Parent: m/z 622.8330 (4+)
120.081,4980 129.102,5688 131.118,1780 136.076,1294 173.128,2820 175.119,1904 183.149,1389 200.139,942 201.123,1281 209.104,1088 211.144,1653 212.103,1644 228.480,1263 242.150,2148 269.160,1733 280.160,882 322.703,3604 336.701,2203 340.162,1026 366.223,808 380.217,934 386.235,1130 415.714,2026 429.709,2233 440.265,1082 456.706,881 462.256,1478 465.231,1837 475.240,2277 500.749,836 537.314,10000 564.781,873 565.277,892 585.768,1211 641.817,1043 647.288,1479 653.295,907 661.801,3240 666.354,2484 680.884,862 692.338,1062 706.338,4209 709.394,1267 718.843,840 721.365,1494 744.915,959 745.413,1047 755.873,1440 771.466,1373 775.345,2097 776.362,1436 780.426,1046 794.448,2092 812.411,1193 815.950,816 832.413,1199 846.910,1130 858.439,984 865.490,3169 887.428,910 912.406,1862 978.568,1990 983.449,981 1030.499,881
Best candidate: LQAHEAAHAAAGPGEVLAKEPPAPR (99%)
PTMs: none | Chemical formula: C109H174N34O33 | Calculated monoisotopic mass: 2487.2983 Da | Error: +1.9 ppm | Explained intensity: 46% | Protein match: Zinc finger protein 574 (ZNF574, Q6ZN55) | Position in protein: 682-706 | Order not fixed by the main ion series: L1-Q2, A3-A7, P13-G14, P22-P24
Peaks accounted for: 175.119: y1, 440.265: y4, 537.314: y5, 269.160: y5++, 666.354: y6, 794.448: y7, 865.490: y8, 978.568: y9, 680.884: y13++, 709.394: y14++, 744.915: y15++, 780.426: y16++, 815.950: y17++, 242.150: b2, 721.365: b7, 429.709: b8++, 465.231: b9++, 500.749: b10++, 564.781: b12++, 641.817: b14++, 706.338: b15++, 755.873: b16++, 812.411: b17++, 200.139: int. AK, 209.104: int. AH, 212.103: int. GPG, 565.277: b12++ iso1, 745.413: y15++ iso1

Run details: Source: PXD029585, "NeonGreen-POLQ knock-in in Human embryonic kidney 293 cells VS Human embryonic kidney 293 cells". Organism: Homo sapiens. Nuclear extracts (5 mg) immunoprecipitated with mNeonGreen-Trap magnetic agarose beads, on-bead trypsin/LysC digestion, C18 StageTip desalting; label-free nanoLC-MS/MS on Orbitrap Exploris 480. The sample: strain: HEK-293T; material: nuclear extract; extract: mNeonGreen-Trap immunoprecipitation. Proteins were proteolysed with trypsin. The mass spectrometer used was Orbitrap Exploris 480, with HCD as the fragmentation method.